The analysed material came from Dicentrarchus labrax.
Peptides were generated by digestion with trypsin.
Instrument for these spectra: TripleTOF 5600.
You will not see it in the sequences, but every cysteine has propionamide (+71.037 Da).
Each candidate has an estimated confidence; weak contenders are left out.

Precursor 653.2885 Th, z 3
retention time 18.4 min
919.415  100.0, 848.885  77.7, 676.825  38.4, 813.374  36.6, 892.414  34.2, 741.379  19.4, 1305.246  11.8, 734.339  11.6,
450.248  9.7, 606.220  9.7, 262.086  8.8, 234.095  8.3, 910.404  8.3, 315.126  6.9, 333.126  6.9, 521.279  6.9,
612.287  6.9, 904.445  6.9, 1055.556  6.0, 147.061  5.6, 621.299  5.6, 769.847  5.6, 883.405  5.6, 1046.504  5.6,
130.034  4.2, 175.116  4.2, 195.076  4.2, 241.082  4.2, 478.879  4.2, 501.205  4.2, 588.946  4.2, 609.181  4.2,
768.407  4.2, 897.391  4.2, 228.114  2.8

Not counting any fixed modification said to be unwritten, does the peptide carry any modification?
No, there is none to report.

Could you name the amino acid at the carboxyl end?
R, arginine.

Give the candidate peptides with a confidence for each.
CSASADERYYGYAGAFR (very strong)

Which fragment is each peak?
a1 at 147.061 | y1 at 175.116 | a2 at 234.095 | b2 at 262.086 | b3 at 333.126 | y4 at 450.248 | y5 at 521.279 | b6 at 606.220 | y11++ at 676.825 | y12++ at 734.339 | y7 at 741.379 | y13++ at 769.847 | y14++ at 813.374 | y15++ at 848.885 | y16-H2O++ at 883.405 | y16++ at 892.414 | y8 at 904.445

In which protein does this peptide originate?
Serotransferrin (A0A8C4EL87), residues 545 to 561; number of other genes with the same peptide: 6.

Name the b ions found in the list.
b2, b3 and b6.